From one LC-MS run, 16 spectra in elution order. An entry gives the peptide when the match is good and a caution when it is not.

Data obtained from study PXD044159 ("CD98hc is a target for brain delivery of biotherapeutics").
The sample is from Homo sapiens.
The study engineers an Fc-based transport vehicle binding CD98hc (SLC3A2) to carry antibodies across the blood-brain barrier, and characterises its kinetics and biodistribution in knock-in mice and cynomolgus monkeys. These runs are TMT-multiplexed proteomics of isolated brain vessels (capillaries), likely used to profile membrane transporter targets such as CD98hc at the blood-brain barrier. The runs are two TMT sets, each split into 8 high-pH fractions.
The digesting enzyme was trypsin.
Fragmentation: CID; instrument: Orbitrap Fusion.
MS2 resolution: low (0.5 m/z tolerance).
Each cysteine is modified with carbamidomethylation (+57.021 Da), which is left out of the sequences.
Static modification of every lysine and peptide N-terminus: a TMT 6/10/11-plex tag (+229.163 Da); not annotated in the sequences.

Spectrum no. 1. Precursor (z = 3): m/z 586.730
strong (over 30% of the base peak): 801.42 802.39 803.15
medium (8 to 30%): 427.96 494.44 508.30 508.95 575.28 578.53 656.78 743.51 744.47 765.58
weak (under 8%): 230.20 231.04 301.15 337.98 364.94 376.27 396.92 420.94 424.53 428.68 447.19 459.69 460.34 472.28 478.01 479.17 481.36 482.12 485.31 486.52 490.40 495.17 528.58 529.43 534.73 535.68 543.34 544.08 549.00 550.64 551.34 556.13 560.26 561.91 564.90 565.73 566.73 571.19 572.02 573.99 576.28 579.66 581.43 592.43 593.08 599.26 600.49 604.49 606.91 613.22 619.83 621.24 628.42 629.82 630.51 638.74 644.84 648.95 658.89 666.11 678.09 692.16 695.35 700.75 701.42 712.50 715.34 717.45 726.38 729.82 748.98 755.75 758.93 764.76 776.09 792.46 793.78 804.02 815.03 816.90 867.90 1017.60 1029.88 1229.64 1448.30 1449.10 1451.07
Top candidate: AKKPAGAAK
Est. probability: 80%
Peak assignments:
mz,ion
508.30,b3++
743.51,y6
656.78,b7++
575.28,y4
592.43,b5++
376.27,y1
576.28,y4 isotope
692.16,b8++
447.19,y2
630.51,a2
301.15,b1

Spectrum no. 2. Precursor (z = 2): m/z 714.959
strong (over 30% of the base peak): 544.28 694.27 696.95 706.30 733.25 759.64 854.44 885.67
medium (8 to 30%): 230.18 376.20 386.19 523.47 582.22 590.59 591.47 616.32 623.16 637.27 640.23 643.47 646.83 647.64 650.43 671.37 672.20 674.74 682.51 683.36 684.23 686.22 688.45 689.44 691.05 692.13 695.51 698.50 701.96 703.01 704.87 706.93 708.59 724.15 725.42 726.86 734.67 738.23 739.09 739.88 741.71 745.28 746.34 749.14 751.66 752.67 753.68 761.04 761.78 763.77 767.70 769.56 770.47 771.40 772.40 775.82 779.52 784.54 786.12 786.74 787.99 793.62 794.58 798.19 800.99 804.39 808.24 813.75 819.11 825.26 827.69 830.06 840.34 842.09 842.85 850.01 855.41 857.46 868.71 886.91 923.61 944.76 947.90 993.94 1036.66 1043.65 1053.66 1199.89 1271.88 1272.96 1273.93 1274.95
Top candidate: RVMGLVPAK
Est. probability: 65%
Peak assignments:
mz,ion
706.30,parent-H2O++
544.28,y3
885.67,b6
376.20,y1
1053.66,b8
1043.65,y8
616.32,b3
386.19,b1
643.47,y4

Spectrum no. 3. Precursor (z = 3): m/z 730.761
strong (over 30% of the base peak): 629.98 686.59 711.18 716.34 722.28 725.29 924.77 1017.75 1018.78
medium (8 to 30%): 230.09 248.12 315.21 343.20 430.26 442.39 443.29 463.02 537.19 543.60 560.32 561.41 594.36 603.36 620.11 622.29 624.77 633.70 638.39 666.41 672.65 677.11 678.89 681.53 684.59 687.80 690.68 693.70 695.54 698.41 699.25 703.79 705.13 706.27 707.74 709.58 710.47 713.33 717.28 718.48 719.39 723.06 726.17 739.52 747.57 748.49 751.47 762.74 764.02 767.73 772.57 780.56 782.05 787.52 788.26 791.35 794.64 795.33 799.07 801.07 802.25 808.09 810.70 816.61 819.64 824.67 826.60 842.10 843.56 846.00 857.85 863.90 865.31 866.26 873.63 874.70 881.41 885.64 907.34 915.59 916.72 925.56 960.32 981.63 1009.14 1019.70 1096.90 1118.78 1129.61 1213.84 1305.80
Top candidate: LSLNNGSITHLVIRPNGR
Est. probability: 99%
Mods: only the fixed ones
Monoisotopic mass: 2189.2596 Da
Species: Homo sapiens
Peak assignments:
mz,ion
924.77,y17++ or y8
690.68,b11++
710.47,y13++
767.73,y14++
824.67,y15++
343.20,b1
874.70,b14++
915.59,b7
443.29,y4
638.39,y11++
315.21,a1
430.26,b2
1129.61,b9

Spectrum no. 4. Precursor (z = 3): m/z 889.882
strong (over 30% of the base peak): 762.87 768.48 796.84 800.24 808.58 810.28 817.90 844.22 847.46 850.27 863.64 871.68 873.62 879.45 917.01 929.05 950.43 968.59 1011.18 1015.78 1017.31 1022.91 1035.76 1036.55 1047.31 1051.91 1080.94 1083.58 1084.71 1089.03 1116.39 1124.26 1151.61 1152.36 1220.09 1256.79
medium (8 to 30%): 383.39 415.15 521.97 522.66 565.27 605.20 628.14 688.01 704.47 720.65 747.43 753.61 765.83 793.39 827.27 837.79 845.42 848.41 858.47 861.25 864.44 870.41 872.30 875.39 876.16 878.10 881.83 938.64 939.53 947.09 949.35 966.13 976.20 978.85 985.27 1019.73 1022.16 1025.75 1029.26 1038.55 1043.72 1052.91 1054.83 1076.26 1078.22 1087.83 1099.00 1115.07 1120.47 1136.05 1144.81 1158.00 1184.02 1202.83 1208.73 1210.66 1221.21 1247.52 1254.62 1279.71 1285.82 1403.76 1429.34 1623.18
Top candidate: unassigned

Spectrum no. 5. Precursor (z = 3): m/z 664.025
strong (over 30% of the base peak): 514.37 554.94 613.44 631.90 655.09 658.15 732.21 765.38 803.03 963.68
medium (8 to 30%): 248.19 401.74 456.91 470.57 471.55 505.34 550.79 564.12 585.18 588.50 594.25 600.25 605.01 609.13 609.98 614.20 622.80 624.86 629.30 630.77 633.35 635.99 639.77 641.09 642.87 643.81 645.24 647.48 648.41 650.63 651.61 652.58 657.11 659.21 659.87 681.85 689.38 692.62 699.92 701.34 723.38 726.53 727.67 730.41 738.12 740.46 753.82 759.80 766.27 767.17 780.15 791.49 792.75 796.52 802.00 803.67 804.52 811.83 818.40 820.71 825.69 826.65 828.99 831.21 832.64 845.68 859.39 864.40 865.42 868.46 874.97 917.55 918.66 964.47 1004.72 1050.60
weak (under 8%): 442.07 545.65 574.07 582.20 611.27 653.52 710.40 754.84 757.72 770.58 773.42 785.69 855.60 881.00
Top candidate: GVAFQAHSVVPGSFMAR
Est. probability: 99%
Mods: only the fixed ones
Monoisotopic mass: 1989.0457 Da
Species: Homo sapiens
Peak assignments:
mz,ion
613.44,b10++
658.15,parent-H2O+++
765.38,y7
554.94,b9-H2O++
514.37,b8++
803.03,y15++
732.21,b5
963.68,y9
864.40,y8
1050.60,y10
564.12,b9++
594.25,y11++ or y5-NH3
766.27,y7 isotope
865.42,y8 isotope
611.27,y5

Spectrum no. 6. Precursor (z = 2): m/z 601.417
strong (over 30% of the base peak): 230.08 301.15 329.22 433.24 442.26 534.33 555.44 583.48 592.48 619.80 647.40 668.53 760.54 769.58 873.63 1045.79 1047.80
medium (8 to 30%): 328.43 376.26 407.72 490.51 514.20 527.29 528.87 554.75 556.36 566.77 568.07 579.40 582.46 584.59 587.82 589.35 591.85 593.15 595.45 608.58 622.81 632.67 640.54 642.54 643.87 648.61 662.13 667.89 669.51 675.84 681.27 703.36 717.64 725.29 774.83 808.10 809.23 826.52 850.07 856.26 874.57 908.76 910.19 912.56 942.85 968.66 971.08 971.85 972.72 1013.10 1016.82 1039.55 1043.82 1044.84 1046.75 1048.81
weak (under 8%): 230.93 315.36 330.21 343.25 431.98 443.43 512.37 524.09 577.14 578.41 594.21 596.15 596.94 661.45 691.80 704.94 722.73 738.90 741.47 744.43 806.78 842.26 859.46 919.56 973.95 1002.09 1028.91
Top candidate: unidentified

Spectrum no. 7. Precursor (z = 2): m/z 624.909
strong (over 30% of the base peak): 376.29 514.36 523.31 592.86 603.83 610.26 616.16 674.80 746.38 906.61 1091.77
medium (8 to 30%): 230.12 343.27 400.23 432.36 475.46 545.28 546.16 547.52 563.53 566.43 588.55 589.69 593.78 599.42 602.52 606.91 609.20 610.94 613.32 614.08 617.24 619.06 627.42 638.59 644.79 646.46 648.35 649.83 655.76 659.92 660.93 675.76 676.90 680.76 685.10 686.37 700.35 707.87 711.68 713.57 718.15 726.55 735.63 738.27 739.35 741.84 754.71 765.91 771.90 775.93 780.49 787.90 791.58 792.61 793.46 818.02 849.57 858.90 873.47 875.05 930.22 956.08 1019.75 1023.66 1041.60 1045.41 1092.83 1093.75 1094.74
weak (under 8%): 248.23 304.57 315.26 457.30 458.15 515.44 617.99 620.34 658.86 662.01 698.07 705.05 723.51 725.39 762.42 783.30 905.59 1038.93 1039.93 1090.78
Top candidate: IGNFIVK
Est. probability: 80%
Peak assignments:
mz,ion
616.16,parent-H2O++
376.29,y1
906.61,y6
514.36,b3
343.27,b1
588.55,y3
849.57,y5
735.63,y4
400.23,b2
873.47,b6
475.46,y2
589.69,y3 isotope
315.26,a1
457.30,y2-H2O
515.44,b3 isotope

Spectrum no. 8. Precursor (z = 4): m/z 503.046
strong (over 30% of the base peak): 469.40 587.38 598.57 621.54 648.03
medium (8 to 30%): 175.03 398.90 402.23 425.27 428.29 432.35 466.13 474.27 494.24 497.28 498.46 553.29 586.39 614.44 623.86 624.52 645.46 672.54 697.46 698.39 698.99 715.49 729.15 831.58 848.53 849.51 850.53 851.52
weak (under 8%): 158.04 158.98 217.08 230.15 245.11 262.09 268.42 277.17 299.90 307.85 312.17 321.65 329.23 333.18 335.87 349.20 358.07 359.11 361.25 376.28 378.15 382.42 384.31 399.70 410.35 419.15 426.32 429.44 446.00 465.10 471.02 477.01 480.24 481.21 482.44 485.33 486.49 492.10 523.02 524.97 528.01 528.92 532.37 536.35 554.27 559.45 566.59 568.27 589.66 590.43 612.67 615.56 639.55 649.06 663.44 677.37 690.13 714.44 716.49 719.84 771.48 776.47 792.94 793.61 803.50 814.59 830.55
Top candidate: VVWTVFREPIQLHR
Est. probability: 99%
Mods: only the fixed ones
Monoisotopic mass: 2008.1573 Da
Species: Homo sapiens
Peak assignments:
mz,ion
598.57,y9++
648.03,y10++
729.15,b10++
553.29,y4
672.54,b9++
432.35,y10+++
698.39,y11++
623.86,b8++
466.13,y11+++
715.49,b4
425.27,y3
428.29,b2
614.44,b3
697.46,b4-H2O
175.03,y1
586.39,a3
554.27,y4 isotope
615.56,b3 isotope
312.17,y2
792.94,b11++
716.49,b4 isotope
429.44,b2 isotope
814.59,b5
426.32,y3 isotope
329.23,b1

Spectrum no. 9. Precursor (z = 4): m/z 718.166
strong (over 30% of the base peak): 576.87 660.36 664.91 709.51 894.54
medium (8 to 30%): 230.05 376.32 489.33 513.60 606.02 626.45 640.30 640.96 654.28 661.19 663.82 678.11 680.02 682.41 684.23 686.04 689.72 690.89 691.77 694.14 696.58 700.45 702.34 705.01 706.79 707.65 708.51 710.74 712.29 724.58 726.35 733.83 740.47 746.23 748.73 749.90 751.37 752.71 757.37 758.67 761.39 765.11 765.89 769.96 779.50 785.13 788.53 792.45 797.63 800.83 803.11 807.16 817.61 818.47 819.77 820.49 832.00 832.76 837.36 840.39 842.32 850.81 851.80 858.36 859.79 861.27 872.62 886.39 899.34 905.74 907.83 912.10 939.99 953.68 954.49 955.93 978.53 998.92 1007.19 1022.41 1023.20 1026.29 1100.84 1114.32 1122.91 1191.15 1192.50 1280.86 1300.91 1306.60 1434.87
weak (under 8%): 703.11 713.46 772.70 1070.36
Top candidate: TLHTTASNWLHLIPQTLSHLK
Est. probability: 95%
Mods: only the fixed ones
Monoisotopic mass: 2868.6380 Da
Species: Homo sapiens
Peak assignments:
mz,ion
576.87,y8++
859.79,b13++
678.11,b10++
758.67,y11++
376.32,y1
803.11,b12++
489.33,y2
626.45,y3
1191.15,b19++
606.02,y13+++ or b14+++
682.41,b4
1122.91,b18++
1070.36,b17-H2O++

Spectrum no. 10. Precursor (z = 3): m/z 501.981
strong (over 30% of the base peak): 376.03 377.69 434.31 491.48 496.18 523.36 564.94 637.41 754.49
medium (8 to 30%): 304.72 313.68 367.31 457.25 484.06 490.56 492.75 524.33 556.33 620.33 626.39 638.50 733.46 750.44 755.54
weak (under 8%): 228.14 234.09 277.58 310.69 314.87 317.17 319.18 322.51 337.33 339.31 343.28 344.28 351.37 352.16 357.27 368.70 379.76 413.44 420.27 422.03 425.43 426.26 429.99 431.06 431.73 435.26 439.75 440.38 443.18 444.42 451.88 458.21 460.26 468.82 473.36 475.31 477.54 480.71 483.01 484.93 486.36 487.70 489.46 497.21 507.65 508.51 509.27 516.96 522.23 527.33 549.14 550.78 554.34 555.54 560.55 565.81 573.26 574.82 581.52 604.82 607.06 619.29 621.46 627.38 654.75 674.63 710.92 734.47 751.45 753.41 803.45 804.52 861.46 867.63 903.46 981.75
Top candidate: IPSVQINFK
Est. probability: 99%
Mods: only the fixed ones
Monoisotopic mass: 1502.9226 Da
Species: Homo sapiens
Peak assignments:
mz,ion
564.94,b8++
434.31,b6++
496.18,parent-H2O+++
376.03,y4++
637.41,y3
377.69,b5++
754.49,b5
523.36,y2
491.48,b7++
626.39,b4
620.33,y3-NH3
733.46,y4-NH3
755.54,b5 isotope
313.68,b4++
750.44,y4
556.33,b8-H2O++ or b8-NH3++
524.33,y2 isotope
304.72,b4-H2O++
638.50,y3 isotope
439.75,y5++
867.63,b6
527.33,b3
489.46,y6++
734.47,y4-NH3 isotope
627.38,b4 isotope
621.46,y3-NH3 isotope
751.45,y4 isotope
343.28,b1

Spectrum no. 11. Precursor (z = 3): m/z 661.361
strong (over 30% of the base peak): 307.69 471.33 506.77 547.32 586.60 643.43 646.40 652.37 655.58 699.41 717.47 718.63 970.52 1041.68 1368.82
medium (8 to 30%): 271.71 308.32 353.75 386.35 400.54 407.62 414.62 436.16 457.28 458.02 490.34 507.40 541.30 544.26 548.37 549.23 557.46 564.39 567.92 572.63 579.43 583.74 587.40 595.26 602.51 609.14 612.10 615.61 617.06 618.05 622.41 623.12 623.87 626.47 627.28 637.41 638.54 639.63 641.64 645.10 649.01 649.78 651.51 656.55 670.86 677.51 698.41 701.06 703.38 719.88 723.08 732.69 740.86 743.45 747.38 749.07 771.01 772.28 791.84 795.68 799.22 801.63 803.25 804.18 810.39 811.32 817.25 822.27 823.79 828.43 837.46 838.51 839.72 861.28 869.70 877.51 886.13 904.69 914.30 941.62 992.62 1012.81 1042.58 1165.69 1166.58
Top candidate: RLDTLLACFNLSSSR
Est. probability: 99%
Mods: only the fixed ones
Monoisotopic mass: 1981.0618 Da
Species: Homo sapiens
Peak assignments:
mz,ion
471.33,a2 or b6++
506.77,b7++
307.69,b3++
970.52,y8
646.40,y6-NH3
1368.82,y12
717.47,b10++
655.58,parent-H2O+++
586.60,a3
1041.68,y9
810.39,y7
941.62,b6
386.35,b1
861.28,b13++
436.16,y4
1012.81,b7
1042.58,y9 isotope
904.69,b14++
799.22,y14++

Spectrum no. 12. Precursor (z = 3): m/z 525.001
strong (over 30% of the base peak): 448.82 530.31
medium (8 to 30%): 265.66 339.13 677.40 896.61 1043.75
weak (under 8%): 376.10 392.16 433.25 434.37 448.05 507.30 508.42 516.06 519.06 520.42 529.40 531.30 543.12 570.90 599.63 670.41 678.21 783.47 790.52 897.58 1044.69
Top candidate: ALQQLLFPGK
Est. probability: 99%
Mods: only the fixed ones
Monoisotopic mass: 1571.9805 Da
Species: Homo sapiens
Peak assignments:
mz,ion
448.82,b6++
530.31,y3
896.61,b6
265.66,y3++
1043.75,b7
677.40,y4
339.13,y4++
531.30,y3 isotope
897.58,b6 isotope
392.16,b5++
783.47,b5
570.90,b8++
1044.69,b7 isotope
433.25,y2
519.06,parent-H2O+++
507.30,y7-H2O++
599.63,b9++
670.41,b4
678.21,y4 isotope
434.37,y2 isotope
790.52,y5

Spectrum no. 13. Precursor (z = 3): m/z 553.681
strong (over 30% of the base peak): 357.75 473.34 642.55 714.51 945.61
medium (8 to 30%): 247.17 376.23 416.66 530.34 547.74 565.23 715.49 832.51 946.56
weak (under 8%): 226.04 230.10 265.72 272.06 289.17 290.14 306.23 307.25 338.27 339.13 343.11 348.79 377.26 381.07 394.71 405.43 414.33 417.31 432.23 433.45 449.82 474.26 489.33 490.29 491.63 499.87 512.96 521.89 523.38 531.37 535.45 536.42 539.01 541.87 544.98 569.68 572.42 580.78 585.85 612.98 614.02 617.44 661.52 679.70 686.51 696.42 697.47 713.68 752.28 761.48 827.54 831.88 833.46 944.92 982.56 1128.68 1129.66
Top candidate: MTISVALPQLK
Est. probability: 99%
Mods: only the fixed ones
Monoisotopic mass: 1658.0206 Da
Species: Homo sapiens
Peak assignments:
mz,ion
357.75,y4++
714.51,y4
945.61,b7
473.34,b7++
642.55,b10++
832.51,b6
416.66,b6++
376.23,y1
946.56,b7 isotope
715.49,y4 isotope
547.74,parent-H2O+++
414.33,y5++
489.33,y2
585.85,b9++
833.46,b6 isotope
617.44,y3
521.89,b8++
696.42,y4-H2O
761.48,b5
377.26,y1 isotope
697.47,y4-H2O isotope
827.54,y5
490.29,y2 isotope

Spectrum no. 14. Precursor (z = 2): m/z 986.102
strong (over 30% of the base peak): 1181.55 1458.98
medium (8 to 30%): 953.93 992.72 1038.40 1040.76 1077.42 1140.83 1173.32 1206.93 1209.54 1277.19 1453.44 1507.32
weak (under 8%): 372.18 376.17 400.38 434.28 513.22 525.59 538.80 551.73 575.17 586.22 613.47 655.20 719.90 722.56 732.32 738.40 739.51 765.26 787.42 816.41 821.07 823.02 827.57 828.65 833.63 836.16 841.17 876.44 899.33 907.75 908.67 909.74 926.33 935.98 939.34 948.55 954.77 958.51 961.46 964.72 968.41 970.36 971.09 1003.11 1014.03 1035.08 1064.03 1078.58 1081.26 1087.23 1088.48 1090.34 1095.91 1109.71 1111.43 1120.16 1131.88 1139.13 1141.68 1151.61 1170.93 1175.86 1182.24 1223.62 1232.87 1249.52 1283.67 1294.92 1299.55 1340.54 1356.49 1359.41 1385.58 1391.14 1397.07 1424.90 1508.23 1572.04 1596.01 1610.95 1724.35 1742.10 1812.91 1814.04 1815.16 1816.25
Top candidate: GLLPEHFLFLAQK
Est. probability: 90%
Mods: only the fixed ones
Monoisotopic mass: 1970.1759 Da
Species: Homo sapiens
Peak assignments:
mz,ion
1458.98,y10
1572.04,y11
1095.91,y7
1397.07,b10
400.38,b2
739.51,b5
1596.01,b12
1232.87,y8

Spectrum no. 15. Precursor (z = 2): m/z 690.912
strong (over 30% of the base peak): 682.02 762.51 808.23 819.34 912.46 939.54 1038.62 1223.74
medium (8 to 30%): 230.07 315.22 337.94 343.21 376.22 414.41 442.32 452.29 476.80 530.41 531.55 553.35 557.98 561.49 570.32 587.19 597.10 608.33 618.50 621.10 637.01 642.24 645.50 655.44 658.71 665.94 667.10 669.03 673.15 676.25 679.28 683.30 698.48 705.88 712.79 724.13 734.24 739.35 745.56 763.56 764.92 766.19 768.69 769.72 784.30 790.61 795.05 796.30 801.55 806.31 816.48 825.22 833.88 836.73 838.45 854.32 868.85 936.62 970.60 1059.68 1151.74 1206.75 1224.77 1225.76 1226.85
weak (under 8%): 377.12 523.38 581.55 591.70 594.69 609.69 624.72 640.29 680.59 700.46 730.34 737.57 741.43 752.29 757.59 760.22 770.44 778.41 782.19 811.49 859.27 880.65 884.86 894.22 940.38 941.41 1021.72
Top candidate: LVQITQFFR
Est. probability: 99%
Mods: only the fixed ones
Monoisotopic mass: 1379.8128 Da
Species: Homo sapiens
Peak assignments:
mz,ion
682.02,parent-H2O++
1038.62,y8
939.54,y7
912.46,b6
683.30,b4
343.21,b1
1059.68,b7
553.35,b3-NH3
570.32,b3
698.48,y5
442.32,b2
1206.75,b8
315.22,a1
414.41,a2
940.38,y7 isotope
811.49,y6

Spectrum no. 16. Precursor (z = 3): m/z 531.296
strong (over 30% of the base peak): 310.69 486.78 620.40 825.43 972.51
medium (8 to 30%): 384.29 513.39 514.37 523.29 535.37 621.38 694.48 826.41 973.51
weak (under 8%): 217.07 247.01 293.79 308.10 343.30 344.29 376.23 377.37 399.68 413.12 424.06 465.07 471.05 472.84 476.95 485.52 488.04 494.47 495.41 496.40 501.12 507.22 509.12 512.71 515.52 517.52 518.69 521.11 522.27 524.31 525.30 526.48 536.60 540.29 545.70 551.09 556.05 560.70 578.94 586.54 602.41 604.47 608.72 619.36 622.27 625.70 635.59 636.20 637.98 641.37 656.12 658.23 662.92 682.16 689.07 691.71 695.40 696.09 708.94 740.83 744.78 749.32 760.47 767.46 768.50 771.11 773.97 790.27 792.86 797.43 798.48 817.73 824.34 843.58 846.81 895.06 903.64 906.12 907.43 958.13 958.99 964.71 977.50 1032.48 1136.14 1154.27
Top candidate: YFPGMFPFK
Est. probability: 99%
Mods: only the fixed ones
Monoisotopic mass: 1590.8674 Da
Species: Homo sapiens
Peak assignments:
mz,ion
620.40,y3
310.69,y3++
972.51,b6
825.43,b5
486.78,b6++
384.29,y4++
973.51,b6 isotope
523.29,y2
535.37,b7++
621.38,y3 isotope
826.41,b5 isotope
694.48,b4
413.12,b5++
376.23,y1
525.30,parent-H2O+++
522.27,b2-H2O
767.46,y4
619.36,b3-H2O
524.31,y2 isotope
608.72,b8++
768.50,y4 isotope
602.41,y3-H2O
377.37,y1 isotope
695.40,b4 isotope